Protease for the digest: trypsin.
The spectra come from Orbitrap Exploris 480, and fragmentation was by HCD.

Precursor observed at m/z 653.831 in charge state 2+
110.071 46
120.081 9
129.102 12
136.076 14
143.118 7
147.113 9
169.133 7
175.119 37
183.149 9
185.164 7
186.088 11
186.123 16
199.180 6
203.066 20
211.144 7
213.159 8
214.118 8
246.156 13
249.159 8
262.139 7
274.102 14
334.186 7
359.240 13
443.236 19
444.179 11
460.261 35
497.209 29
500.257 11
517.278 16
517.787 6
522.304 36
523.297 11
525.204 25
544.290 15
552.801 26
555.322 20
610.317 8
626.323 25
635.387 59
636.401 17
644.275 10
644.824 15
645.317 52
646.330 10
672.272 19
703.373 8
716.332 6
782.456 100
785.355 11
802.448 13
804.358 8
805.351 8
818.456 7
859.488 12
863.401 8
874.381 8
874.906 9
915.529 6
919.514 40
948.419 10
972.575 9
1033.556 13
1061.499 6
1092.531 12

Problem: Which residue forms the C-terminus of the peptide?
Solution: Residue: arginine (R).

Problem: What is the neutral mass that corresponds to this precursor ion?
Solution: 1305.647 Da, from (m/z − 1.00728) × 2.

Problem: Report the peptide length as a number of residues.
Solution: 11 residues long.

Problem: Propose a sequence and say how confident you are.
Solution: SDANHFLYLAR
ID confidence: very strong, 99%

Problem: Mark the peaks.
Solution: y(1) +R (175.119), y(2) +A (246.156), y(3) +L (359.240), y(4) +Y (522.304), y(5) +L (635.387), y(6) +F (782.456), y(7) +H (919.514), y(7)^2+ (460.261), y(8) +N (1033.556), y(8)^2+ (517.278), y(9)^2+ +A (552.801), y(10)^2+ +D (610.317), b(2) +SD (203.066), b(3) +A (274.102), b(5) +NH (525.204), b(6) +F (672.272), b(7) +L (785.355), b(8) +Y (948.419), b(9) +L (1061.499), y(9)-NH3^2+ (544.290), a(5) (497.209), a(6) (644.275), precursor-H2O^2+ (644.824), precursor-NH3^2+ (645.317), int AN (186.088), H immonium (110.071), F immonium (120.081), Y immonium (136.076)

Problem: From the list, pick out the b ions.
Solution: b2, b3, b5, b6, b7, b8 and b9.

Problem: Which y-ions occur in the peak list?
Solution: y1, y2, y3, y4, y5, y6, y7, y8, y9 and y10.

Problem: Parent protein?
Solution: Probable acyltransferase (metX, Q1M812, Rhizobium johnstonii), residues 294 to 304; the same sequence is also encoded elsewhere (other genes: 1).